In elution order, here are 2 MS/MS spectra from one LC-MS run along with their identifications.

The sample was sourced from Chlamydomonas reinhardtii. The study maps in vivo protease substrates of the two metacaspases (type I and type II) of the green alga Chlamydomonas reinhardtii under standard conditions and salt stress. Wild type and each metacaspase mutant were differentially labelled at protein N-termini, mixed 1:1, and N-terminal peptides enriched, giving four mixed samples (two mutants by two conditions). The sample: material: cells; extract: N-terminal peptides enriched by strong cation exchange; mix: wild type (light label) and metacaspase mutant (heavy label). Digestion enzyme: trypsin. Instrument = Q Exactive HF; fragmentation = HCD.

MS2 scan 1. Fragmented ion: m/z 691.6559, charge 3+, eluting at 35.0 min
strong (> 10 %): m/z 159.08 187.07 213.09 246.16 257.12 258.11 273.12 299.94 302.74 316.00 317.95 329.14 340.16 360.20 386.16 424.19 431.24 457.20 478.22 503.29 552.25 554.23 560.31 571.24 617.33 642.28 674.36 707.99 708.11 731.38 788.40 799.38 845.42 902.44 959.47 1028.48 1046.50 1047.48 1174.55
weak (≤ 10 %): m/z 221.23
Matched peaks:
159.08  a2
187.07  b2
246.16  y2
257.12  int AGAG
258.11  b3
329.14  b4
386.16  b5
457.20  b6
503.29  y5
560.31  y6
571.24  b8
617.33  y7
642.28  b9
674.36  y8
731.38  y9
788.40  y10
799.38  y23-H2O^2+
845.42  y11
902.44  y12
959.47  y13
1028.48  y14-H2O
1046.50  y14
1174.55  y16
Peptide: DAAAGAGGAGAGAGASGGGGGGGGSAVAR isolated at M+1 (confidence 0.99)
Calculated mass: 2070.9427 Da; Cleavages seen: 19 of 28; Neutral mass: 2071.946 Da (M+1 peak)

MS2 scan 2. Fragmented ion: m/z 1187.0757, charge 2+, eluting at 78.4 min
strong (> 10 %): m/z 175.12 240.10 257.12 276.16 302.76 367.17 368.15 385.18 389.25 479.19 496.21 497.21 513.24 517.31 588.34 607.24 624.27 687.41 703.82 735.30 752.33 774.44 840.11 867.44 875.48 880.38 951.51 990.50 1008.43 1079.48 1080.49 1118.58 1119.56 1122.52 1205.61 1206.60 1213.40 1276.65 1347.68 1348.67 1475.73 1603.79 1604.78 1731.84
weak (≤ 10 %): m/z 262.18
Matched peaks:
175.12  y1
240.10  b2-NH3
257.12  b2
276.16  y2
367.17  b3-H2O
368.15  b3-NH3
385.18  b3
389.25  y3
496.21  b4-NH3
513.24  b4
517.31  y4
588.34  y5
624.27  b5-NH3
687.41  y6
752.33  b6-NH3
774.44  y7
875.48  y8
880.38  b7-NH3
990.50  y9
1008.43  b8-NH3
1079.48  b9-NH3
1118.58  y11
1205.61  y12
1276.65  y13
1347.68  y14
1475.73  y15
1603.79  y16
1604.78  y16 isotope
1731.84  y17
Peptide: QQQQQQQQAASGADTSVAQITR isolated at M+1 (confidence 0.95)
Calculated mass: 2371.1476 Da; Cleavages seen: 19 of 21; Neutral mass: 2372.137 Da (M+1 peak)